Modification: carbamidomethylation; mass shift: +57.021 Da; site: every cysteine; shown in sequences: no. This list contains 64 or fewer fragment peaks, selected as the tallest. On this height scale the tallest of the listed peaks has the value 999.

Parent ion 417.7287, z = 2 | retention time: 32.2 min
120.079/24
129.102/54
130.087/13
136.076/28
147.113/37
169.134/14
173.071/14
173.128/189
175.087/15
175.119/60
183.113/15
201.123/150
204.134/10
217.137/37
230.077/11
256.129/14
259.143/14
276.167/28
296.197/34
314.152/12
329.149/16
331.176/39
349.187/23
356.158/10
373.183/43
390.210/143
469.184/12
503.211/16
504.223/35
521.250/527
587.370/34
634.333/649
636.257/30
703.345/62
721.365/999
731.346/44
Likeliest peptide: ISIMNTR
Est. probability: 99%
Modifications: none | Precursor error: -0.1 ppm | Bond coverage: 6 of 6 | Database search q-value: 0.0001 | From protein: Heptatricopeptide repeat and RAP domain-containing protein, putative (PF3D7_0105200, Q8I289) | Species: Plasmodium falciparum | Measured neutral mass: 833.443 Da
Fragment ions:
120.079/24 <?>
129.102/54 <?>
130.087/13 <?>
136.076/28 <?>
147.113/37 <?>
169.134/14 <?>
173.071/14 <?>
173.128/189 <a2>
175.087/15 <?>
175.119/60 <y1>
183.113/15 <b2-H2O>
201.123/150 <b2>
204.134/10 <?>
217.137/37 <?>
230.077/11 <?>
256.129/14 <?>
259.143/14 <y2-NH3>
276.167/28 <y2>
296.197/34 <b3-H2O>
314.152/12 <?>
329.149/16 <?>
331.176/39 <?>
349.187/23 <?>
356.158/10 <?>
373.183/43 <y3-NH3>
390.210/143 <y3>
469.184/12 <?>
503.211/16 <?>
504.223/35 <y4-NH3>
521.250/527 <y4>
587.370/34 <?>
634.333/649 <y5>
636.257/30 <?>
703.345/62 <?>
721.365/999 <y6>
731.346/44 <?>

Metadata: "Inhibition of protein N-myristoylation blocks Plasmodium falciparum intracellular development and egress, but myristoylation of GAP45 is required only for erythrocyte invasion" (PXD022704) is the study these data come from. Species sampled: Plasmodium falciparum 3D7. The study tests how inhibiting N-myristoyltransferase with IMP-1002 during schizogony affects protein myristoylation in synchronized blood-stage Plasmodium falciparum. Parasites were metabolically labelled with the myristic acid analogue YnMyr for 11 hours (34 to 45 hours post-invasion) in the presence of IMP-1002 or DMSO. Labelled proteins were click-tagged, enriched on neutravidin and quantified label-free, with 3 biological replicates each injected 3 times. Experimental condition: strain: 3D7; material: schizont-stage parasites (saponin-lysed infected erythrocytes); treatment: vehicle (DMSO); time: 11 hours labelling, 34 to 45 hours post-invasion; medium: RPMI 1640 with Albumax II; extract: YnMyr-labelled proteins, neutravidin enriched. Proteolysis was carried out with trypsin. Which instrument? Q Exactive.